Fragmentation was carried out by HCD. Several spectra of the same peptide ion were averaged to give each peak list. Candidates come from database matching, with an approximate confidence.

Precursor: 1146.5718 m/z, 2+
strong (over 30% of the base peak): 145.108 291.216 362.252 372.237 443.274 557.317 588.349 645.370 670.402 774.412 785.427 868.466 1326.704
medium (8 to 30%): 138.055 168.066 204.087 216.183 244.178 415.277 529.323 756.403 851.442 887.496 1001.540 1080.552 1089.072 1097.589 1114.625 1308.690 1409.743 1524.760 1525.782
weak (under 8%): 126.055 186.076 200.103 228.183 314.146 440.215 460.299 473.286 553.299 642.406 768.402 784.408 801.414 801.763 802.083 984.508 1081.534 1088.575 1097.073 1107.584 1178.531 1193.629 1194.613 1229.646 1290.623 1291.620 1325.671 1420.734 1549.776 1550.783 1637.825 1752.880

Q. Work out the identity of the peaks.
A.
* 291.216 = y1 +K[iTRAQ4plex]
* 362.252 = y2 +A
* 588.349 = y4 +PE
* 645.370 = y5 +G
* 774.412 = y6 +E
* 887.496 = y7 +I
* 1001.540 = y8 +N
* 1114.625 = y9 +I
* 1229.646 = y10 +D
* 1326.704 = y11 +P
* 244.178 = b1 +[iTRAQ4plex]-V
* 372.237 = b2 +Q
* 443.274 = b3 +A
* 557.317 = b4 +N
* 670.402 = b5 +L
* 785.427 = b6 +D
* 1178.531 = b9 +T[Phospho]PD
* 473.286 = y3-H2O
* 756.403 = y6-H2O
* 984.508 = y8-NH3
* 1308.690 = y11-H2O
* 1409.743 = y12-H3PO4
* 1524.760 = y13-H3PO4
* 768.402 = b6-NH3
* 868.466 = b7-H3PO4
* 1080.552 = b9-H3PO4
* 1193.629 = b10-H3PO4
* 216.183 = a1
* 415.277 = a3
* 529.323 = a4
* 642.406 = a5
* 1097.589 = prec-H3PO4++
* 200.103 = int. QA
* 314.146 = int. QAN
* 440.215 = int. PDIN
* 553.299 = int. PDINI
* 145.108 = intact tag
* 1194.613 = b10-H3PO4 iso1
* 1525.782 = y13-H3PO4 iso1

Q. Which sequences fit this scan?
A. [iTRAQ4plex]-VQANLDT[Phospho]PDINIEGPEAK[iTRAQ4plex] [very strong, 99%]

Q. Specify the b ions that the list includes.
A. b1, b2, b3, b4, b5, b6 and b9.

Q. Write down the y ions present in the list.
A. y1, y2, y4, y5, y6, y7, y8, y9, y10 and y11.

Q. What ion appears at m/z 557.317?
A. Assignment for m/z 557.317: b4, i.e. the first 4 residues (VQAN), charge 1+.